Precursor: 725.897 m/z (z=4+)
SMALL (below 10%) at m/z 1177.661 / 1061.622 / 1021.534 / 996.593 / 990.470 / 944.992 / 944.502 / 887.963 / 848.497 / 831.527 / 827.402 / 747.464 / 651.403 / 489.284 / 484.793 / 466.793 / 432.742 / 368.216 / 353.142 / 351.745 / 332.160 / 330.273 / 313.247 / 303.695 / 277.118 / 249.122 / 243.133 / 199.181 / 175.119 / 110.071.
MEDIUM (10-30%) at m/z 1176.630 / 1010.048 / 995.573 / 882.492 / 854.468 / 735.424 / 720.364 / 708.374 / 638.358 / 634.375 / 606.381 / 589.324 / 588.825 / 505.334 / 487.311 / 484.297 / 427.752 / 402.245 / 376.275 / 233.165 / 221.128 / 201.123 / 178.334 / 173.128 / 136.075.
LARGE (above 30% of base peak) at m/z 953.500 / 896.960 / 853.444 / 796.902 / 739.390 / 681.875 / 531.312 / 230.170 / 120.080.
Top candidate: TFK[+229.1629]EFLLSLDDSVDETEAVK[+229.1629]R (0.99)
Formula: C124[13C]8H212N28[15N]2O42
Monoisotopic mass: 2899.5584 Da
Intensity explained: 76%
Backbone bonds with an ion: 17 of 20
Source protein: Serrate RNA effector molecule homolog (SRRT, Q9BXP5)
Protein positions: 151-171
Protein's organism: Homo sapiens
Precursor neutral mass: 2899.559 Da
Stretches of unproven order: T1-F2, A18-K20
Matched peaks: 896.960 -> y14++; 796.902 -> y12++; 681.875 -> y10++; 120.080 -> Imm-F; 953.500 -> y15++; 230.170 -> tag ion; 739.390 -> y11++; 853.444 -> y13++; 531.312 -> y7++; 735.424 -> b4+; 606.381 -> b3+; 882.492 -> b5+; 1010.048 -> y16++; 634.375 -> int(FK[+229.1629]E); 221.128 -> a2+; 995.573 -> b6+; 505.334 -> int(FK[+229.1629]); 173.128 -> int(LS-CO); 638.358 -> y9++; 1176.630 -> y8+; 589.324 -> y8++ isotope; 201.123 -> int(LS); 588.825 -> y8++; 487.311 -> int(K[+229.1629]E); 175.119 -> y1+; 303.695 -> b3++; 489.284 -> b6-H2O++; 887.963 -> y14-H2O++; 1061.622 -> y7+; 249.122 -> b2+; 944.992 -> y15-NH3++; 831.527 -> y5+; 466.793 -> y6++; 747.464 -> int(K[+229.1629]EFL); 351.745 -> y4++; 432.742 -> b5-H2O++; 368.216 -> b4++; 944.502 -> y15-H2O++; 277.118 -> int(EF)

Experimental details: Organism of origin: Homo sapiens. Sample details: material: cultured cells. Cleavage enzyme: trypsin. Fragment spectra were generated by HCD and measured on Orbitrap Fusion Lumos.